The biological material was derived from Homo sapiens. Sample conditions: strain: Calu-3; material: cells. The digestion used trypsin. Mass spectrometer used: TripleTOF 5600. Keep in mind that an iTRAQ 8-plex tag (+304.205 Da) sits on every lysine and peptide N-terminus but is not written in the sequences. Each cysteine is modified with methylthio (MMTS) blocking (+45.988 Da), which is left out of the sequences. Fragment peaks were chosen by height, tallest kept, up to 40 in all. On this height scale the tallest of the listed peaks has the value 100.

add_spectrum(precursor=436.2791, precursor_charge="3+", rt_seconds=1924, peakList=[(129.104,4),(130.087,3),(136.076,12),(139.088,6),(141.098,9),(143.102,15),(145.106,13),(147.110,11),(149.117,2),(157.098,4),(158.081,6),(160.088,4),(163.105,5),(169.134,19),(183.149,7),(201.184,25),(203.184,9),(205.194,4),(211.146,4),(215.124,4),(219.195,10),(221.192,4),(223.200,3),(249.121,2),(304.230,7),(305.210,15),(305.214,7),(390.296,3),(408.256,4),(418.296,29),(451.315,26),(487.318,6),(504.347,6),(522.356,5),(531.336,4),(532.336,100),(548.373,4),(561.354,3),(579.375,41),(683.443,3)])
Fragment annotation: {"y(1)": 451.315, "y(2)": 522.356, "y(3)": 579.375, "b(1)": 418.296, "b(2)": 532.336, "a(1)": 390.296, "a(2)": 504.347, "VG internal": 157.098, "tag ion": 305.210}
Match: LNPVGAK
Reliability: very high, 98%
Modifications: only the fixed ones
Precursor mass error: -5.7 ppm
Matched intensity: 51%
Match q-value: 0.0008
Protein: GrpE protein homolog 1, mitochondrial (GRPEL1, Q9HAV7)
Protein positions: 163-169
Observed mass: 1305.815 Da
Order not fixed by the main ion series: P3-V4